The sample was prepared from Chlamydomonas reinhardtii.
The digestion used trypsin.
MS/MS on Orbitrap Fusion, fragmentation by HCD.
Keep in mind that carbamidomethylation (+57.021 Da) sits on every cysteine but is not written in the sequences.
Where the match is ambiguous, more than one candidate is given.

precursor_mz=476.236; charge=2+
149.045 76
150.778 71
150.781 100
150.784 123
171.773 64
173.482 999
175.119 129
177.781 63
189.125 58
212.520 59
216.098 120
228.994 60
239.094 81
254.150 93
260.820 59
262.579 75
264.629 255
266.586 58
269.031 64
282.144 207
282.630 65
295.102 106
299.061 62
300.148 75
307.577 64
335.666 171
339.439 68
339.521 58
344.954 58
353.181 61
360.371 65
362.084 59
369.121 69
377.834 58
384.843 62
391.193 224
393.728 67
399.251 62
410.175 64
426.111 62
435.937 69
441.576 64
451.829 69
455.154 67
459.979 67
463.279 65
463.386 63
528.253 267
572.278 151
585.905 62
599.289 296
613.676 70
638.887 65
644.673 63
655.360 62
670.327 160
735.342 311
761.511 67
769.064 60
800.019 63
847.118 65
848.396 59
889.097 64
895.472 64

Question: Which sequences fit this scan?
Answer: (pyro)-QAVAAHSER
Conf.: near certain

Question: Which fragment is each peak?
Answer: 599.289 y5; 528.253 y4; 264.629 y4(2+); 391.193 y3; 282.144 b3; 335.666 y6(2+); 670.327 y6; 175.119 y1; 254.150 a3; 300.148 y5(2+); 353.181 b4

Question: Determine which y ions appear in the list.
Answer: y1, y3, y4, y5 and y6.

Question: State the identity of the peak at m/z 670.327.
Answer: Identity of m/z 670.327: y6 - the last 6 residues (AAHSER), charge 1+.

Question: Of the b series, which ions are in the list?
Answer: b3 and b4.

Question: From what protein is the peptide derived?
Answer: Aminotransferase class I/classII large domain-containing protein (CHLRE_01g034050v5, A0A2K3E6X1), residues 85 to 93.